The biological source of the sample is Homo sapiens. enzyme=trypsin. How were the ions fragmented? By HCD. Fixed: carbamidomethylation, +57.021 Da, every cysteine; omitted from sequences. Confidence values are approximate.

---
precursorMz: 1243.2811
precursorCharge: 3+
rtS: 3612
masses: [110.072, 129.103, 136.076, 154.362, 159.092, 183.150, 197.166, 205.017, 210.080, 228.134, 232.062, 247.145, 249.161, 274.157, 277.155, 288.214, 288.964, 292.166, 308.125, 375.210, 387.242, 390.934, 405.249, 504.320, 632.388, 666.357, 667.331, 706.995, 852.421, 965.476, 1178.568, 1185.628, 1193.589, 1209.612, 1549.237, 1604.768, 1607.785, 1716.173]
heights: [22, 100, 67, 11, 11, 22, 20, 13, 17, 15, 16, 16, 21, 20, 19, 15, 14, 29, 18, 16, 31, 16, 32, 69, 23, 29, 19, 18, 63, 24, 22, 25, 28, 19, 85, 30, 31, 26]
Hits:
#1 KYIVQSGYFVEENLQHWSYFQTKWENYLK: fairly confident
Mods: none | Precursor error: +1.8 ppm | Bond coverage: 9 of 28 | Protein match: ADP-ribosylhydrolase ARH1 (ADPRH, P54922) | Stretches of unproven order: K1-Y2, S6-V10, E11-Q15, H16-F20, Q21-K23, E25-K29
Marked peaks: 666.36 y5+, 852.42 y6+, 1209.61 y9+, 965.48 y14++, 292.17 b2+, 405.25 b3+, 504.32 b4+, 632.39 b5+, 1185.63 b10+, 129.10 y1-H2O+, 274.16 b2-H2O+, 387.24 b3-H2O+, 228.13 internal VQ, 247.15 internal FV, 249.16 internal YI-CO, 277.16 internal YI, 308.13 internal SGY, 110.07 immonium H, 136.08 immonium Y, 159.09 immonium W